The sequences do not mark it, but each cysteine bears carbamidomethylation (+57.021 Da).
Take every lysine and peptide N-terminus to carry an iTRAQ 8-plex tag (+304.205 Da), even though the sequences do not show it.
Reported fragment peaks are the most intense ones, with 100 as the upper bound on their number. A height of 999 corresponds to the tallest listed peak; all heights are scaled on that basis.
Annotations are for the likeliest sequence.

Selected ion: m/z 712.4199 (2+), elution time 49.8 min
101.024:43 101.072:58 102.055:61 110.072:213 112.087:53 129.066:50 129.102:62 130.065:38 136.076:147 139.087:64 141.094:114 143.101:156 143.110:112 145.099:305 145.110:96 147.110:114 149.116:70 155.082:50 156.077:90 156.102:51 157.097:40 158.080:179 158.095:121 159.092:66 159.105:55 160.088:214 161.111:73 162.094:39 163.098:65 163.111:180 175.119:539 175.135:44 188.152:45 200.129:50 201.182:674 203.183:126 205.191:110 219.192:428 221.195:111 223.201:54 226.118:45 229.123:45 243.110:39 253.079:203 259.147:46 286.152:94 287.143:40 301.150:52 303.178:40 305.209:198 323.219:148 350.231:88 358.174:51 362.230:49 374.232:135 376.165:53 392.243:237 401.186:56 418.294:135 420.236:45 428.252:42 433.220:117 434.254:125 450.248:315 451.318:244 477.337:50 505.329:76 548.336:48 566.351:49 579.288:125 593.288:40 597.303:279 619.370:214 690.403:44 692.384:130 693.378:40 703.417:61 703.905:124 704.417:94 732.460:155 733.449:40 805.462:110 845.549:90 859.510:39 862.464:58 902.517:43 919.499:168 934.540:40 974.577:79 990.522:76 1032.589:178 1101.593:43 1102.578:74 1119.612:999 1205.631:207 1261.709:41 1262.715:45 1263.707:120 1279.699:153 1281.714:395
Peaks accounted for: 175.119 [y1+], 303.178 [y3+], 450.248 [y4+], 579.288 [y5+], 692.384 [y6+], 805.462 [y7+], 919.499 [y8+], 1032.589 [y9+], 392.243 [b1+], 505.329 [b2+], 619.370 [b3+], 732.460 [b4+], 845.549 [b5+], 974.577 [b6+], 158.095 [y1-NH3+], 286.152 [y3-NH3+], 433.220 [y4-NH3+], 477.337 [a2+], 703.417 [p-H2O++], 703.905 [p-NH3++], 102.055 [Imm-E], 112.087 [Imm-R-NH3]
Proposed sequence: SLNLLEFGAR
Estimated probability: 0.90
Mods: only the fixed ones; Formula: C57[13C]7H106N17[15N]O18; Theoretical neutral mass: 1422.8138 Da; Precursor error: +8.1 ppm; Share of listed intensity explained: 25%; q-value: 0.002; Protein match: Vitellogenin domain-containing protein (C7M84_007465, A0A423TC99); Residues: 510-519; Measured neutral mass: 1422.825 Da; Stretches of unproven order: G8-A9

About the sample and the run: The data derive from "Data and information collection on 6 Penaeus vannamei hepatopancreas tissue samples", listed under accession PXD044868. Sample: Penaeus vannamei. Experimental condition: material: hepatopancreas; treatment: white spot syndrome virus infection; time: 12 h post infection. Digestion: trypsin. Data were collected on Q Exactive HF.